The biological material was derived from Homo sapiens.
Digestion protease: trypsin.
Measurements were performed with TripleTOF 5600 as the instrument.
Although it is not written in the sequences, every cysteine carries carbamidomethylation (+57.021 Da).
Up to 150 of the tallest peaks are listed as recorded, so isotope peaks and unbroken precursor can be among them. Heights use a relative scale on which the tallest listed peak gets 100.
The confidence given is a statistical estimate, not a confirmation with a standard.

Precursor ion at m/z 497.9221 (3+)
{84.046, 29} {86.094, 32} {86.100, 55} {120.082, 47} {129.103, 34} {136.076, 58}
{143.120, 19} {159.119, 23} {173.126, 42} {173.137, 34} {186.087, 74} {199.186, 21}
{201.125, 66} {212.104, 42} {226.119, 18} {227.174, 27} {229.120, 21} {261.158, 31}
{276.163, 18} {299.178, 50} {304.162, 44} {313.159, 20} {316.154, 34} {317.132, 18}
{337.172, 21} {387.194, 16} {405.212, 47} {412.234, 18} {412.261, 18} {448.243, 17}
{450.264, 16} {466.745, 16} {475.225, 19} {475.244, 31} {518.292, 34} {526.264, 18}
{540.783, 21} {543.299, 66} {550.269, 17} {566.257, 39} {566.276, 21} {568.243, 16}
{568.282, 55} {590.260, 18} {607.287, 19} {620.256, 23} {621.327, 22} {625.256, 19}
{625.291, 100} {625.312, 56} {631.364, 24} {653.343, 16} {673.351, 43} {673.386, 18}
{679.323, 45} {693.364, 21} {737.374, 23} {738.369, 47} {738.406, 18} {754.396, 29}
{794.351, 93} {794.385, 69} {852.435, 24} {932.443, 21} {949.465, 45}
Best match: GQILMPNIGYGSNK (0.99)
Monoisotopic mass: 1490.7551 Da; Precursor error: -7.1 ppm; Matched intensity: 41%; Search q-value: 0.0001; From protein: Large ribosomal subunit protein eL32 (RPL32, P62910); Residues: 51-64; Species: Homo sapiens; Precursor neutral mass: 1490.744 Da
Identified fragments:
  625.291 y6
  186.087 b2
  543.299 b5
  136.076 Y immonium
  568.282 y5
  299.178 b3
  405.212 y4
  738.369 y7
  949.465 y9
  129.103 y1-18
  86.094 L/I immonium
  261.158 y2
  475.244 y9^2
  84.046 Q-17 immonium
  754.396 b7
  852.435 y8
  737.374 b7-17
  932.443 y9-17
  607.287 y6-18
  412.261 b4
  526.264 b5-17
  550.269 y5-18
  387.194 y4-18